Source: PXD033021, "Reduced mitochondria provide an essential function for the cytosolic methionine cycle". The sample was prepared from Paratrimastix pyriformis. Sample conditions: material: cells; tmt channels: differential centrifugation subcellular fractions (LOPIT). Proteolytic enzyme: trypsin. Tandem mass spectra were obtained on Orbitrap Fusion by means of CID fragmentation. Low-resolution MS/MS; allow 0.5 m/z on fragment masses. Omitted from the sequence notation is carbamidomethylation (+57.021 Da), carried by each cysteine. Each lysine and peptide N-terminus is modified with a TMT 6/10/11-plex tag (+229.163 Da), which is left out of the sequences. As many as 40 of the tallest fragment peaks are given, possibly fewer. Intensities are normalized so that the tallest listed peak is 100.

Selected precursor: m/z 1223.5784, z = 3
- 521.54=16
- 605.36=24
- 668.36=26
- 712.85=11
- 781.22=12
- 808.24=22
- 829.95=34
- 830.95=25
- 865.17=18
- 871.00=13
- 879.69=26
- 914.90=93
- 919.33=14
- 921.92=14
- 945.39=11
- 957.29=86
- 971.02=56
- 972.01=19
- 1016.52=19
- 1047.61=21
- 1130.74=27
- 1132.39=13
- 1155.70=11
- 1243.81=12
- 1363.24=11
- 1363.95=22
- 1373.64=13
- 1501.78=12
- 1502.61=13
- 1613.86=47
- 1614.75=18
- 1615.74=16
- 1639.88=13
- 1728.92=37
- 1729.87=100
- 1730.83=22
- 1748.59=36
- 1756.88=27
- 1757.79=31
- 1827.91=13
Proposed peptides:
1. EFVDAQGANM[+15.9949]DYAVAIDPSGELNANYFQAFR	0.90
PTMs: oxidation on M10; Chemical formula: C160[13C]4H239N40[15N]O53S; Calculated monoisotopic mass: 3667.7092 Da; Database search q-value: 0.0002; Protein match: Thiol-disulfide oxidoreductase ResA (PAPYR_5178, A0ABQ8UI44); Residues the ladder does not order: E1-V3, D4-Q6, G7-A8, N9-V14, P18-E21, N25-Y26, Q28-R31
Peak labels: 521.54 [y4]; 668.36 [y5]; 945.39 [y7]; 1016.52 [y8]; 1130.74 [y9]; 1243.81 [y10]; 1613.86 [y14]; 1728.92 [y15]; 865.17 [y15²⁺]; 921.92 [y16²⁺]; 957.29 [y17²⁺]; 605.36 [b3]; 919.33 [b6]; 1047.61 [b8]; 1756.88 [b14]; 1827.91 [b15]; 914.90 [b15²⁺]; 971.02 [b16²⁺]; 1639.88 [b13-H2O]; 1614.75 [y14+i]; 1757.79 [b14+i]